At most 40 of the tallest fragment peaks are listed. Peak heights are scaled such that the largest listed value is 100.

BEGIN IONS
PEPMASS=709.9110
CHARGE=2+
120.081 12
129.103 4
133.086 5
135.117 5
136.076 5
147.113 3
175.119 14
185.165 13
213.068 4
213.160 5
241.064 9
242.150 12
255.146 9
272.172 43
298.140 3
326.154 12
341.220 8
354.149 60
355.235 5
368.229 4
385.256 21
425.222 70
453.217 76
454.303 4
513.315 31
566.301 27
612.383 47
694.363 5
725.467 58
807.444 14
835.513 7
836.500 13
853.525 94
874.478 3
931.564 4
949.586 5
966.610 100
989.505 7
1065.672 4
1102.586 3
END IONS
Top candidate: C[+39.9949]PLVLQLVQLPR
Confidence: 0.75
Precursor neutral mass: 1417.807 Da
Ion assignments:
mz,ion
175.12,y1
185.17,internal LV-CO
213.07,a2
213.16,internal LV
241.06,b2
242.15,internal LQ
255.15,y2-NH3
272.17,y2
326.15,a3
341.22,internal VLQ
354.15,b3
355.24,internal LQL
368.23,y3-NH3
385.26,y3
425.22,a4
453.22,b4
454.30,internal LVLQ
513.32,y4
566.30,b5
612.38,y5
694.36,b6
725.47,y6
807.44,b7
836.50,y7-NH3
853.53,y7
949.59,y8-NH3
966.61,y8
1065.67,y9

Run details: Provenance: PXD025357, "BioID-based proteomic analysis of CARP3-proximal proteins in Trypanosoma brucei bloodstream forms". The origin of the sample is Trypanosoma brucei. Sample details: material: cells; time: bloodstream form. Proteins were digested with trypsin. Acquisition was done on Q Exactive. The software merged each recognised isotope cluster into one peak at charge 1.